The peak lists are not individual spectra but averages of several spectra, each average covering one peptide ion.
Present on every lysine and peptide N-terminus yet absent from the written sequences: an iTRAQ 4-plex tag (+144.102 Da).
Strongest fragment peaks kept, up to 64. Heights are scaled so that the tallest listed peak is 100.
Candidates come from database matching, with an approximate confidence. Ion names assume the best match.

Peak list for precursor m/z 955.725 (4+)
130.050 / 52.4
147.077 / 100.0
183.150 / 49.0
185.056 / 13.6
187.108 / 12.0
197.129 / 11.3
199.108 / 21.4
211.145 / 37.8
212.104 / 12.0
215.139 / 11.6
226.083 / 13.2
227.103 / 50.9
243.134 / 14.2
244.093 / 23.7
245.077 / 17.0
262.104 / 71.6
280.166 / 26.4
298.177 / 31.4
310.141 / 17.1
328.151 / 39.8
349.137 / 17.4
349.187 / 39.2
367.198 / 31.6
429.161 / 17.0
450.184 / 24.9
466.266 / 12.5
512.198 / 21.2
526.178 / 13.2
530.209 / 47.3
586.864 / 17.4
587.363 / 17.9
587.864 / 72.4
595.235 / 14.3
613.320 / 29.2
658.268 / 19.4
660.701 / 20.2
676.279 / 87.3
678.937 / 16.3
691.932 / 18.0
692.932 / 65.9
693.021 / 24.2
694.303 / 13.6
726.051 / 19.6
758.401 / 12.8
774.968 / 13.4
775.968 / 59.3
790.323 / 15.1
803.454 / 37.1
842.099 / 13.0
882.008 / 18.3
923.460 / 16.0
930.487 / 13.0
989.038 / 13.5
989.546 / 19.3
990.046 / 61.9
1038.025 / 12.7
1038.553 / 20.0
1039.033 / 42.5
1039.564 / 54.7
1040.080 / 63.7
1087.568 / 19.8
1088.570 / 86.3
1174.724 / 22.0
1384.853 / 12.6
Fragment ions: [(130.050, "y1-NH3"), (147.077, "y1"), (183.150, "int(PL-CO)"), (187.108, "int(SV)"), (197.129, "int(VP)"), (199.108, "int(PE-CO)"), (211.145, "int(PL)"), (212.104, "int(NP)"), (215.139, "int(EI-CO)"), (227.103, "int(PE)"), (243.134, "int(EI)"), (244.093, "y2-H2O"), (245.077, "y2-NH3"), (262.104, "y2"), (280.166, "int(PLS-H2O)"), (298.177, "int(PLS)"), (310.141, "int(PET-H2O)"), (328.151, "int(PET)"), (349.137, "y3"), (429.161, "int(PDTD)"), (450.184, "y4"), (530.209, "int(PETSD)"), (587.864, "b7++"), (613.320, "int(PLSSVE)"), (658.268, "y6-H2O"), (676.279, "y6"), (692.932, "b9++"), (693.021, "b15+++"), (726.051, "b16+++"), (758.401, "b17+++"), (775.968, "b11-H3PO4++"), (790.323, "y7"), (803.454, "b5"), (882.008, "b13-H3PO4++"), (990.046, "b15-H3PO4++"), (1039.033, "b15++"), (1088.570, "b16++"), (1174.724, "b7"), (1384.853, "b9")]
Candidate peptides:
1. KSPSDVKPLPS(ph)PDTDVPLSSVEIENPETSDQ (0.90)
Stretches of unproven order: K1-D5, V6-K7, P8-L9, P10-D15, L18-E24, P26-E27

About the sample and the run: The sample is from Plasmodium falciparum. Fragmented by HCD.